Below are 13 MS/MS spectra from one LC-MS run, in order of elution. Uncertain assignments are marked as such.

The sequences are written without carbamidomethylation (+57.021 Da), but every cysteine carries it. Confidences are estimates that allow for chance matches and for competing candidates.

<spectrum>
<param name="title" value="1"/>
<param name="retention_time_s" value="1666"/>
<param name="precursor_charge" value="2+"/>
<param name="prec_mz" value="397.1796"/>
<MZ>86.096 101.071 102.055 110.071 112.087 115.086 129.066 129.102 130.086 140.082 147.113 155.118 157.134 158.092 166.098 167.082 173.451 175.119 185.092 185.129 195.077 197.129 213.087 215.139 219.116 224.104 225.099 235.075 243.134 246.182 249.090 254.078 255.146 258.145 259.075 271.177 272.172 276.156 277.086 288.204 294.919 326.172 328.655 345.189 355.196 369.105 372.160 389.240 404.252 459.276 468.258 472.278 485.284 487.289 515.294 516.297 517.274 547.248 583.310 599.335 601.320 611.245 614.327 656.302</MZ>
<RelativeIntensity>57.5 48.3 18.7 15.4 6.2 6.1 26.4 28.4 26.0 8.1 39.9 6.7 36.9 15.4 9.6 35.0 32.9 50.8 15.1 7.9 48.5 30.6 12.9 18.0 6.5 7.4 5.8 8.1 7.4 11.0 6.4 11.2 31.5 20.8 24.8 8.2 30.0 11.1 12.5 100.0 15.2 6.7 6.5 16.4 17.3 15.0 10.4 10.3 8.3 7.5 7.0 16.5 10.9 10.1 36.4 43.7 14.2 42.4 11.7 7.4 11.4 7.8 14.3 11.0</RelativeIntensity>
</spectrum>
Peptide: M(ox)EGGDLR
Confidence: fairly confident
Also possible: none in contention
PTMs: oxidation on M1
Formula: C30H52N10O13S
Observed mass: 792.345 Da
Order not shown by the fragments: M1-E2, G3-D5
Peak annotations: 175.119 y1; 288.204 y2; 517.274 y5; 277.086 b2; 158.092 y1-NH3; 271.177 y2-NH3; 213.087 b2-CH4SO; 259.075 b2-H2O; 249.090 a2; 86.096 L/I immonium; 102.055 E immonium; 112.087 R-NH3 immonium

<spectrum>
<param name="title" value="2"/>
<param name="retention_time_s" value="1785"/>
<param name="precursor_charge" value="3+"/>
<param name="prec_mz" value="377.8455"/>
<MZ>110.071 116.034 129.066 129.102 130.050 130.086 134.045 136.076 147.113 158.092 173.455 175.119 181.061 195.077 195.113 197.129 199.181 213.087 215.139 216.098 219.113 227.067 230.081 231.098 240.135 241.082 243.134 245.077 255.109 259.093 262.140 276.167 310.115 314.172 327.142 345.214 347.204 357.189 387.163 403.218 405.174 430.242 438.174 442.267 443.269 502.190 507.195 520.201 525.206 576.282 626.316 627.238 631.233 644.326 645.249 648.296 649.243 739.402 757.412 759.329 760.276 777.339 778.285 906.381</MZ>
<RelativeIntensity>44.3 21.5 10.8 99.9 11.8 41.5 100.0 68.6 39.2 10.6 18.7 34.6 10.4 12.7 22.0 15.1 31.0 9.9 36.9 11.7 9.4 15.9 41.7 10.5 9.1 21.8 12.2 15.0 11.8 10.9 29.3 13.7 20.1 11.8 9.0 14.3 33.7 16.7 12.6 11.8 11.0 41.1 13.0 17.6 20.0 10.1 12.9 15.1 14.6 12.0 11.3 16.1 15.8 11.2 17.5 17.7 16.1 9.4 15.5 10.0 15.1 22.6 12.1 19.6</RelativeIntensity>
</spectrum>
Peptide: DGHQSLM(ox)ATR
Confidence: fairly confident
Also possible: none in contention
PTMs: oxidation on M7
Formula: C44H74N16O17S
Observed mass: 1130.515 Da
Order not shown by the fragments: D1-H3, L6-M7
Peak annotations: 175.119 y1; 276.167 y2; 347.204 y3; 310.115 b3; 438.174 b4; 525.206 b5; 158.092 y1-NH3; 430.242 y4-CH4SO; 507.195 b5-H2O; 110.071 H immonium

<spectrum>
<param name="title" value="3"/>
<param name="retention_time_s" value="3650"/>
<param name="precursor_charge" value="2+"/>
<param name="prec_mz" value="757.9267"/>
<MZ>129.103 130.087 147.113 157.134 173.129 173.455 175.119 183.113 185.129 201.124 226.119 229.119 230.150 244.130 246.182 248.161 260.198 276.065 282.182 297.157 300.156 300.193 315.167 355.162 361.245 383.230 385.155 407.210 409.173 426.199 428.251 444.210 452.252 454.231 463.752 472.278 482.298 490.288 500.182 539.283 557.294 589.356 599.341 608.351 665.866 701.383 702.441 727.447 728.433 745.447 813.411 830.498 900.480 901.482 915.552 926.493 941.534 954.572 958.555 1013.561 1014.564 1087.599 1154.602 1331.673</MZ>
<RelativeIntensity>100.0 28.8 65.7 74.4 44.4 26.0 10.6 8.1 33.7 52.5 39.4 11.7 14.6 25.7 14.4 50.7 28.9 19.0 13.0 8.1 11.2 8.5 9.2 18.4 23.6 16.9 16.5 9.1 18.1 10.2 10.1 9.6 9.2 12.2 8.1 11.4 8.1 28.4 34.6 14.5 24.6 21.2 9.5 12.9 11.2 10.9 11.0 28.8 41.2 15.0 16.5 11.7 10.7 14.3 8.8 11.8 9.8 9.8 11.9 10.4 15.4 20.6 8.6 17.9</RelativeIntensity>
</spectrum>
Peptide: IADKEQQIVELTK
Confidence: confident
Also possible: none in contention
PTMs: none
Formula: C66H115N17O23
Observed mass: 1513.839 Da
Order not shown by the fragments: none
Peak annotations: 147.113 y1; 248.161 y2; 361.245 y3; 490.288 y4; 589.356 y5; 702.441 y6; 830.498 y7; 958.555 y8; 1087.599 y9; 608.351 y10++; 665.866 y11++; 701.383 y12++; 185.129 b2; 300.156 b3; 428.251 b4; 557.294 b5; 813.411 b7; 407.210 b7++; 926.493 b8; 463.752 b8++; 1154.602 b10; 129.103 y1-H2O; 130.087 y1-NH3; 230.150 y2-H2O; 472.278 y4-H2O; 941.534 y8-NH3; 599.341 y10-H2O++; 539.283 b5-H2O; 157.134 a2; 201.124 internal VE-CO; 229.119 internal VE; 244.130 internal DK; 315.167 internal ADK; 444.210 internal ADKE

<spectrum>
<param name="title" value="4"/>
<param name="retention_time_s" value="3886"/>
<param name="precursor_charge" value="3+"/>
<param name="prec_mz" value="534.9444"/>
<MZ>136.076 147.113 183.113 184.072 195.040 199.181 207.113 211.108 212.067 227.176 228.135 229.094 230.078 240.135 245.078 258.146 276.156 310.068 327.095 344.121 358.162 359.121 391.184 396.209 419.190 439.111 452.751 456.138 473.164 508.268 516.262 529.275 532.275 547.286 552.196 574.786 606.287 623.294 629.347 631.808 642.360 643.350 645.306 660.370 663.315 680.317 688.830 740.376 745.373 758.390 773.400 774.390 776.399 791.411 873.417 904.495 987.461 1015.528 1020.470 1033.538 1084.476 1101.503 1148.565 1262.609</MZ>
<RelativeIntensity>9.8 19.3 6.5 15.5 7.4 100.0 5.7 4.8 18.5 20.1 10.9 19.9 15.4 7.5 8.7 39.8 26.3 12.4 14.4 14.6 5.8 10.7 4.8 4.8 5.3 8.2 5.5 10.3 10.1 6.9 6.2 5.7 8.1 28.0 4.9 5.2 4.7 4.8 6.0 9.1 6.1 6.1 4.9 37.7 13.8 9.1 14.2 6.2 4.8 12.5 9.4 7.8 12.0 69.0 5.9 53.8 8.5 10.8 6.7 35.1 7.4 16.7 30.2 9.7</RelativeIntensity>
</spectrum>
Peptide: LLNNDELMIRDEK
Confidence: confident
Also possible: none in contention
PTMs: none
Formula: C67H115N19O24S
Observed mass: 1601.811 Da
Order not shown by the fragments: none
Peak annotations: 147.113 y1; 276.156 y2; 391.184 y3; 547.286 y4; 660.370 y5; 791.411 y6; 396.209 y6++; 904.495 y7; 452.751 y7++; 1033.538 y8; 1148.565 y9; 574.786 y9++; 1262.609 y10; 631.808 y10++; 688.830 y11++; 745.373 y12++; 227.176 b2; 258.146 y2-H2O; 642.360 y5-H2O; 773.400 y6-H2O; 774.390 y6-NH3; 1015.528 y8-H2O; 508.268 y8-H2O++; 623.294 y10-NH3++; 680.317 y11-NH3++; 199.181 a2; 529.275 prec-NH3+++; 228.135 internal LN; 229.094 internal NN; 230.078 internal ND; 245.078 internal DE; 344.121 internal NND; 358.162 internal DEL; 359.121 internal NDE; 473.164 internal NNDE; 516.262 internal MIRD

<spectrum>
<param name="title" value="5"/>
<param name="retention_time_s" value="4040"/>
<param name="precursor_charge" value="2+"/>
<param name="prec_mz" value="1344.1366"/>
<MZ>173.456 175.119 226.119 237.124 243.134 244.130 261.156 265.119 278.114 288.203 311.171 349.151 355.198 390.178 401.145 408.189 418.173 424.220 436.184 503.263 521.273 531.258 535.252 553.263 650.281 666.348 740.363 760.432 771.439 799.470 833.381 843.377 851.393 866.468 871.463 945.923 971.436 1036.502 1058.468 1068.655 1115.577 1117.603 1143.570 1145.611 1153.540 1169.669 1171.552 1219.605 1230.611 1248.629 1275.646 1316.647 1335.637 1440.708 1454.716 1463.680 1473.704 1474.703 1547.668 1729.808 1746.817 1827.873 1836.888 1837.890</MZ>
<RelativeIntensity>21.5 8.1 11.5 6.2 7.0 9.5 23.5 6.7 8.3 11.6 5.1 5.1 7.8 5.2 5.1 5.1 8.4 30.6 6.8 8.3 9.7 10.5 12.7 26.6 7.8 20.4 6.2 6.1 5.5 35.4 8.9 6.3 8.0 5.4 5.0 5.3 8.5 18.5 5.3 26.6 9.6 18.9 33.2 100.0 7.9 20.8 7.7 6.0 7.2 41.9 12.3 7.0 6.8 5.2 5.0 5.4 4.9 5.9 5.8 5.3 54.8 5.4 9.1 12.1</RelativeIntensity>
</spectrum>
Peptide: AGYGSISSQPEKEETEQSIIEYNK
Confidence: fairly confident
Also possible: none in contention
PTMs: none
Formula: C115H179N29O45
Observed mass: 2686.259 Da
Order not shown by the fragments: A1-G4, I6-Q9, P10-E14, T15-Q17, S18-I19, N23-K24
Peak annotations: 261.156 y2; 424.220 y3; 553.263 y4; 666.348 y5; 866.468 y7; 1836.888 y15; 349.151 b4; 436.184 b5; 851.393 b9; 1463.680 b14; 244.130 y2-NH3; 535.252 y4-H2O; 418.173 b5-H2O; 531.258 b6-H2O; 833.381 b9-H2O; 945.923 b18-H2O++; 408.189 a5; 1335.637 prec-NH3++; 278.114 internal GYG; 355.198 internal PEK; 1837.890 y15 M+1

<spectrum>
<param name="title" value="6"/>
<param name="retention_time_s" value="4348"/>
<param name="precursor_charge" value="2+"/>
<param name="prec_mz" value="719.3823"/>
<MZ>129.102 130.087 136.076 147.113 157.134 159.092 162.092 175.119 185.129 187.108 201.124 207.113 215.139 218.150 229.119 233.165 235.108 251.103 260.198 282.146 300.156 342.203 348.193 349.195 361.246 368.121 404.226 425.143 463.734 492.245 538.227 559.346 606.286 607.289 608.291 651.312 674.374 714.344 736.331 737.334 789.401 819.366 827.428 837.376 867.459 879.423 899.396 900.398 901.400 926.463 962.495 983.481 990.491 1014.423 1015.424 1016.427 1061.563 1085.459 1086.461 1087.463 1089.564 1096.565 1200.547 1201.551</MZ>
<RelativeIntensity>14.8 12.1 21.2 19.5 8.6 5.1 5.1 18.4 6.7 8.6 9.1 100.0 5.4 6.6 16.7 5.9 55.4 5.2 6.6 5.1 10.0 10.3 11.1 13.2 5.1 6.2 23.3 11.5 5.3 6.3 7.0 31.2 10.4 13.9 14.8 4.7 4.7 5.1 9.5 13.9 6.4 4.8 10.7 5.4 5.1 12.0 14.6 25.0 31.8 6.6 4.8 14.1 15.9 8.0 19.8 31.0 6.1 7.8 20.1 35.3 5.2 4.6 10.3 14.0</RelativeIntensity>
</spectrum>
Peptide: LDILGHDDPTTIK
Confidence: confident
Also possible: none in contention
PTMs: none
Formula: C63H104N16O22
Observed mass: 1436.750 Da
Order not shown by the fragments: L1-D2, P9-T10
Peak annotations: 147.113 y1; 260.198 y2; 361.246 y3; 559.346 y5; 674.374 y6; 789.401 y7; 926.463 y8; 463.734 y8++; 983.481 y9; 492.245 y9++; 1096.565 y10; 229.119 b2; 342.203 b3; 879.423 b8; 129.102 y1-H2O; 130.087 y1-NH3; 201.124 a2

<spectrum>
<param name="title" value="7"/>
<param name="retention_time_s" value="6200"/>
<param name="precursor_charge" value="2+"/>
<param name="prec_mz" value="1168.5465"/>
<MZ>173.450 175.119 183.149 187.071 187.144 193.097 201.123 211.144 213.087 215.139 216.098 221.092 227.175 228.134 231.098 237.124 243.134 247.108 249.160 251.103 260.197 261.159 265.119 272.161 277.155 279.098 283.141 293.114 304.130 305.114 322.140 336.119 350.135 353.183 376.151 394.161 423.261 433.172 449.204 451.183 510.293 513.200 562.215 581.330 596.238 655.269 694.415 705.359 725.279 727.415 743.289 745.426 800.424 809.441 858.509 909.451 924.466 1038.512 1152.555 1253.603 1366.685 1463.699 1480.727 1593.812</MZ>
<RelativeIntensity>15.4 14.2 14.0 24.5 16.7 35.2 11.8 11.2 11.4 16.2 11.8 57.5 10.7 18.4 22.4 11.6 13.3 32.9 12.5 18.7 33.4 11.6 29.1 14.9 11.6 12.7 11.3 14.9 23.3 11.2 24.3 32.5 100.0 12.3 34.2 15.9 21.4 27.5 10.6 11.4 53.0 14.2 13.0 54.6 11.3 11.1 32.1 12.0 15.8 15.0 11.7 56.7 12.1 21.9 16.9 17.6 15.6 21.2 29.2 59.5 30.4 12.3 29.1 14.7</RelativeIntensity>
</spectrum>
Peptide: YGEYTELNLTNNDDIASYLK
Confidence: confident
Also possible: none in contention
PTMs: none
Formula: C103H154N24O38
Observed mass: 2335.078 Da
Order not shown by the fragments: Y1-G2, T5-E6, L19-K20
Peak annotations: 260.197 y2; 423.261 y3; 510.293 y4; 581.330 y5; 694.415 y6; 809.441 y7; 924.466 y8; 1038.512 y9; 1152.555 y10; 1253.603 y11; 1366.685 y12; 1480.727 y13; 1593.812 y14; 221.092 b2; 350.135 b3; 513.200 b4; 743.289 b6; 1463.699 y13-NH3; 596.238 b5-H2O; 725.279 b6-H2O; 193.097 a2; 322.140 a3; 187.071 internal GE; 187.144 internal LT-CO; 213.087 internal TE-H2O; 215.139 internal LT; 216.098 internal TN; 228.134 internal LN; 231.098 internal TE; 237.124 internal YT-CO; 243.134 internal EL; 247.108 internal YT-H2O; 249.160 internal YL-CO; 251.103 internal SY; 265.119 internal YT; 272.161 internal IAS; 277.155 internal YL; 293.114 internal EY; 376.151 internal EYT-H2O; 394.161 internal EYT; 451.183 internal GEYT

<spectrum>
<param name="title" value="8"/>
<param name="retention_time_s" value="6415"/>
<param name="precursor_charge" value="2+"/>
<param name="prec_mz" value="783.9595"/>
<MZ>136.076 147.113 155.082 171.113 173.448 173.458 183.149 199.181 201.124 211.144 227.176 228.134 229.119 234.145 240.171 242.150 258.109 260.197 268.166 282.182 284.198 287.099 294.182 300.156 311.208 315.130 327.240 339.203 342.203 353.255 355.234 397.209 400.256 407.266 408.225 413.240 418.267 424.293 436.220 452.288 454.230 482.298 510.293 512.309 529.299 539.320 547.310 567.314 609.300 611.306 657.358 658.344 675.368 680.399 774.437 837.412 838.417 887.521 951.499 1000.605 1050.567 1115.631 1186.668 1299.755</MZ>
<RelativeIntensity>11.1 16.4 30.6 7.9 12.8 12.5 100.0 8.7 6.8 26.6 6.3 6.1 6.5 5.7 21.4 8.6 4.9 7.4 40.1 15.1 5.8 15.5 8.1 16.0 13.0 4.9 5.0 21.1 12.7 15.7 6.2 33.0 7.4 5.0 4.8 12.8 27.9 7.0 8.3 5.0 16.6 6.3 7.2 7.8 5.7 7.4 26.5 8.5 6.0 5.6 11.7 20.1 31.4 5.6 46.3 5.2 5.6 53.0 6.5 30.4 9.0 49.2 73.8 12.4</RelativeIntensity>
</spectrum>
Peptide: IGPIADILVQEGTLK
Confidence: confident
Also possible: none in contention
PTMs: none
Formula: C71H123N17O22
Observed mass: 1565.904 Da
Order not shown by the fragments: I1-G2, G12-T13
Peak annotations: 147.113 y1; 260.197 y2; 418.267 y4; 547.310 y5; 675.368 y6; 774.437 y7; 887.521 y8; 1000.605 y9; 1115.631 y10; 1186.668 y11; 1299.755 y12; 171.113 b2; 268.166 b3; 452.288 b5; 567.314 b6; 680.399 b7; 400.256 y4-H2O; 529.299 y5-H2O; 657.358 y6-H2O; 658.344 y6-NH3; 240.171 a3; 424.293 a5; 539.320 a6; 155.082 internal GP; 183.149 internal PI-CO; 199.181 internal IL-CO; 201.124 internal DI-CO; 211.144 internal PI; 227.176 internal IL; 228.134 internal VQ; 229.119 internal DI; 258.109 internal QE; 282.182 internal PIA; 300.156 internal IAD; 315.130 internal QEG; 339.203 internal GPIA; 342.203 internal DIL; 397.209 internal PIAD; 413.240 internal IADI; 510.293 internal PIADI

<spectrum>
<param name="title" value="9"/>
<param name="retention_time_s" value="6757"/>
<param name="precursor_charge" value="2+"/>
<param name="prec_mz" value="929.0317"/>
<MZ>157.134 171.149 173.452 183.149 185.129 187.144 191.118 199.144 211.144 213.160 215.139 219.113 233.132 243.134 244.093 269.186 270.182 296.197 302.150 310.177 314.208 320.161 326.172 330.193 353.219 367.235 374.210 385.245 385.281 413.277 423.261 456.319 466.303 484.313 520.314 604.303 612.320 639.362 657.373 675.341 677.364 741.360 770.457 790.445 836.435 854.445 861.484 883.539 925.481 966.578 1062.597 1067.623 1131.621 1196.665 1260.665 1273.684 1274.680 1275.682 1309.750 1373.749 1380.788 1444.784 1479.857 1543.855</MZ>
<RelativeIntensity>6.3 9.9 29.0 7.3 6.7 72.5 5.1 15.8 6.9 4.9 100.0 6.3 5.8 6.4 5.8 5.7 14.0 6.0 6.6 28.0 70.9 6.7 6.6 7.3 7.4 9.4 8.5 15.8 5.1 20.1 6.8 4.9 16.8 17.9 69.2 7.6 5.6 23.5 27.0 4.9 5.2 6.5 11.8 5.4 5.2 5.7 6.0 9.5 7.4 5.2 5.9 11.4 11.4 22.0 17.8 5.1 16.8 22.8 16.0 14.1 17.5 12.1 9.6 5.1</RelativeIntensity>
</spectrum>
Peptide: TIVVAIETM(ox)ILHPIYK
Confidence: confident
Also possible: none in contention
PTMs: oxidation on M9
Formula: C87H145N19O23S
Observed mass: 1856.049 Da
Order not shown by the fragments: T1-I2, T8-M9, Y15-K16
Peak annotations: 310.177 y2; 423.261 y3; 520.314 y4; 657.373 y5; 770.457 y6; 883.539 y7; 1131.621 y9; 1260.665 y10; 1373.749 y11; 1444.784 y12; 1543.855 y13; 215.139 b2; 314.208 b3; 413.277 b4; 484.313 b5; 966.578 y8-CH4SO; 1067.623 y9-CH4SO; 1196.665 y10-CH4SO; 1309.750 y11-CH4SO; 1380.788 y12-CH4SO; 1479.857 y13-CH4SO; 296.197 b3-H2O; 466.303 b5-H2O; 187.144 a2; 385.281 a4; 456.319 a5; 157.134 internal AI-CO; 171.149 internal VV-CO; 183.149 internal PI-CO; 185.129 internal AI; 199.144 internal VV; 211.144 internal PI; 213.160 internal IV; 243.134 internal IE; 270.182 internal VVA; 374.210 internal M(ox)IL

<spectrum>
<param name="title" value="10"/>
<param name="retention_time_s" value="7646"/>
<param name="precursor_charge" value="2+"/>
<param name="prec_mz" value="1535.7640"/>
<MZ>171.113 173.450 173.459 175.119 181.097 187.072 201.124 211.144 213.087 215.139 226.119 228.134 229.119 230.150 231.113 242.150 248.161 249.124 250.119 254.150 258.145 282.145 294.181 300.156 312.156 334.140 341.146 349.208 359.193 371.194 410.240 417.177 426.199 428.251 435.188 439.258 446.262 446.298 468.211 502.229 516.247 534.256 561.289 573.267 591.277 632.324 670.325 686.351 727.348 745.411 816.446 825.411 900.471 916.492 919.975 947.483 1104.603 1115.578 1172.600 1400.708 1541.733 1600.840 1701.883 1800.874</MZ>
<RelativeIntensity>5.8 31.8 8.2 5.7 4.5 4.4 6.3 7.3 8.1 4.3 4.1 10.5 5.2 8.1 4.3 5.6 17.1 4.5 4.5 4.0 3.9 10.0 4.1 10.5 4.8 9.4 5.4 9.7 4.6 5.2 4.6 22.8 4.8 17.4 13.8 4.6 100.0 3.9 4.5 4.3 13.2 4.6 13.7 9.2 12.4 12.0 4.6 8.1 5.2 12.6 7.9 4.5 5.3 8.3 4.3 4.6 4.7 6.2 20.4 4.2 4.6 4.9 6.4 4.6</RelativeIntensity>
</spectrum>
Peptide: DLAAIAMSYGHIYVAQVSM(ox)GANQQQFIK
Confidence: tentative
Also possible: none in contention
Observed mass: 3069.513 Da
Peak annotations: 229.119 b2; 300.156 b3; 371.194 b4; 686.351 b7; 1600.840 y15-CH4SO; 282.145 b3-H2O; 201.124 a2
Another precursor seems to contribute: DAFTVGIVDDVTHTSLEVGPAMALADPTTK, 2+, precursor 1536.27. Ions: 187.072 b2; 248.161 y2; 334.140 b3; 349.208 y3; 435.188 b4; 446.262 y4; 534.256 b5; 561.289 y5; 591.277 b6; 632.324 y6; 745.411 y7; 816.446 y8; 947.483 y9; 1115.578 y11; 1172.600 y12; 1400.708 y14; 1701.883 y17; 1800.874 b17

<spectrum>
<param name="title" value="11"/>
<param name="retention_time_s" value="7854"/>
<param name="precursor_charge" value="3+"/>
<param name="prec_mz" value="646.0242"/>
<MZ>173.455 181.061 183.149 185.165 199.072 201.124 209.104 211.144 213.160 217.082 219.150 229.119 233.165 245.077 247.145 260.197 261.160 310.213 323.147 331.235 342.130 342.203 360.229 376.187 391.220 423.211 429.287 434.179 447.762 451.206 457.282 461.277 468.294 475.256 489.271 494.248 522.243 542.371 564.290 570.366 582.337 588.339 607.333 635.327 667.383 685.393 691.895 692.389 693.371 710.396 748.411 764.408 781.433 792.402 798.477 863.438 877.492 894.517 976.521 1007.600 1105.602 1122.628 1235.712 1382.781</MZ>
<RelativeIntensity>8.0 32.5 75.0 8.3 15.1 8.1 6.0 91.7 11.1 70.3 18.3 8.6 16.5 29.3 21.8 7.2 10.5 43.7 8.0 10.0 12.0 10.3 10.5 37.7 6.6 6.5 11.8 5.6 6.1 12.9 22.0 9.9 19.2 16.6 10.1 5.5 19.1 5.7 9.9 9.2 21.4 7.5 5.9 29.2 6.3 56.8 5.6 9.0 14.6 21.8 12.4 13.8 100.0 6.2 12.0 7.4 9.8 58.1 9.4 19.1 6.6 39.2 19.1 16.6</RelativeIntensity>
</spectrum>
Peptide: DEPLVFLDIIAQNHALK
Confidence: confident
Also possible: none in contention
PTMs: none
Formula: C89H142N22O26
Observed mass: 1935.051 Da
Order not shown by the fragments: D1-E2, L4-V5, L16-K17
Peak annotations: 260.197 y2; 331.235 y3; 468.294 y4; 582.337 y5; 710.396 y6; 781.433 y7; 391.220 y7++; 894.517 y8; 447.762 y8++; 1007.600 y9; 1122.628 y10; 1235.712 y11; 1382.781 y12; 691.895 y12++; 245.077 b2; 342.130 b3; 693.371 y6-NH3; 764.408 y7-NH3; 877.492 y8-NH3; 1105.602 y10-NH3; 217.082 a2; 183.149 internal PL-CO; 185.165 internal LV-CO; 201.124 internal LD-CO; 209.104 internal HA; 211.144 internal PL; 213.160 internal LV; 219.150 internal VF-CO; 229.119 internal LD; 233.165 internal FL-CO; 247.145 internal VF; 261.160 internal FL; 310.213 internal PLV; 323.147 internal NHA; 342.203 internal LDI; 360.229 internal LVF; 376.187 internal FLD; 451.206 internal AQNH; 457.282 internal PLVF; 475.256 internal VFLD; 489.271 internal FLDI; 570.366 internal PLVFL; 685.393 internal PLVFLD

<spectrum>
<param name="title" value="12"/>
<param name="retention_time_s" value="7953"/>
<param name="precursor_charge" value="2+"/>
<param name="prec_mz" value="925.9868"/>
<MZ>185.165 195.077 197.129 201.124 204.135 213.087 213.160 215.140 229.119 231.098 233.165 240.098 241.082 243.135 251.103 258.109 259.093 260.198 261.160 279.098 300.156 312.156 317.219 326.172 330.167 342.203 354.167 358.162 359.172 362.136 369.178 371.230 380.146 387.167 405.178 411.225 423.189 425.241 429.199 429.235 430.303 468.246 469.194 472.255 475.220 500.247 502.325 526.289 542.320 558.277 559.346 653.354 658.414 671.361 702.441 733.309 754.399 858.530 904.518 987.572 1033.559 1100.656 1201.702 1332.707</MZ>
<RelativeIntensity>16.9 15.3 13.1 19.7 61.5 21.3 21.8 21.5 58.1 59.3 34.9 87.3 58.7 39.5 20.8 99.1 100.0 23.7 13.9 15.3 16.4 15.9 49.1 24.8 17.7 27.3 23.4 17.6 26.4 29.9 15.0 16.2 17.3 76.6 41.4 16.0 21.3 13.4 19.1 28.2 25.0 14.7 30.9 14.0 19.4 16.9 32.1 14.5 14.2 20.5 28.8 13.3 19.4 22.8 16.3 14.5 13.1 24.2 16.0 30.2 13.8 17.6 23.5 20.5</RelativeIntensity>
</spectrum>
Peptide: EEIDYTIESLVEIIGK
Confidence: confident
Also possible: none in contention
PTMs: none
Formula: C83H135N17O30
Observed mass: 1849.959 Da
Order not shown by the fragments: I3-Y5, S9-L10, G15-K16
Peak annotations: 204.135 y2; 317.219 y3; 430.303 y4; 559.346 y5; 658.414 y6; 858.530 y8; 987.572 y9; 1100.656 y10; 1201.702 y11; 259.093 b2; 542.320 y5-NH3; 241.082 b2-H2O; 354.167 b3-H2O; 469.194 b4-H2O; 733.309 b6-H2O; 231.098 a2; 312.156 internal IES-H2O; 330.167 internal IES; 342.203 internal LVE; 358.162 internal EID; 362.136 internal DYT-H2O; 380.146 internal DYT; 429.235 internal ESLV
Another precursor seems to contribute: EQFIADLEAMTVLELK, 2+, precursor 925.49. Ions: 258.109 b2; 260.198 y2; 405.178 b3; 502.325 y4; 702.441 y6; 904.518 y8; 1033.559 y9; 1332.707 y12

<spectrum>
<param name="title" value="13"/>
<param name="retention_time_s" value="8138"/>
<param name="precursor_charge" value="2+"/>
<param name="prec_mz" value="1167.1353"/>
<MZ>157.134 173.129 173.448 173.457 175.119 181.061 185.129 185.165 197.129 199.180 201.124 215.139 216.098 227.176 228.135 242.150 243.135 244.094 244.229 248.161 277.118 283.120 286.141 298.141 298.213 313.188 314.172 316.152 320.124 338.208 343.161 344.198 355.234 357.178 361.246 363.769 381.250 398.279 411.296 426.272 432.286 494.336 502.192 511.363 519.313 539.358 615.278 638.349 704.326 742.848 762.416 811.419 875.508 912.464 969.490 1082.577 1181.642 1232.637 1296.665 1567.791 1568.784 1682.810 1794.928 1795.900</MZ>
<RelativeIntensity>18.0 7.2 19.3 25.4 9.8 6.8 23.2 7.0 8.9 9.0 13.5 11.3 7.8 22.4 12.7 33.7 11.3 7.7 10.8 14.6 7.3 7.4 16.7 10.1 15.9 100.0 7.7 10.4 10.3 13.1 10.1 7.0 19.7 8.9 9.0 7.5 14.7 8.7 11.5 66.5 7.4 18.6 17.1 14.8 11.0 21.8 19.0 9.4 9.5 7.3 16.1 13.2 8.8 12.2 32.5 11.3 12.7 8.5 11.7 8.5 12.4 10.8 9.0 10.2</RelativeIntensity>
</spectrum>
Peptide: ALQLLINGDVDVIGTYESAITK
Confidence: confident
Also possible: none in contention
PTMs: none
Formula: C104H173N25O35
Observed mass: 2332.256 Da
Order not shown by the fragments: A1-L2, I6-N7, G8-V10, Y16-E17, T21-K22
Peak annotations: 248.161 y2; 361.246 y3; 432.286 y4; 519.313 y5; 811.419 y7; 912.464 y8; 969.490 y9; 1082.577 y10; 1181.642 y11; 1296.665 y12; 1567.791 y15; 1794.928 y17; 185.129 b2; 313.188 b3; 426.272 b4; 539.358 b5; 157.134 a2; 398.279 a4; 511.363 a5; 314.172 internal VDV; 355.234 internal LQL; 1568.784 y15 M+1

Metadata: Species sampled: Fusobacterium nucleatum subsp. nucleatum ATCC 23726. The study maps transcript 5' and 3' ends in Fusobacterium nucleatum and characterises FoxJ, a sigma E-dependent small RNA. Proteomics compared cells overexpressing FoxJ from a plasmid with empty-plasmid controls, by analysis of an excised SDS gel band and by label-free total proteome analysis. The sample: strain: ATCC 23726; material: cells; genome: NZ_CP028109.1. Digested with trypsin. These are HCD spectra acquired on Orbitrap Fusion.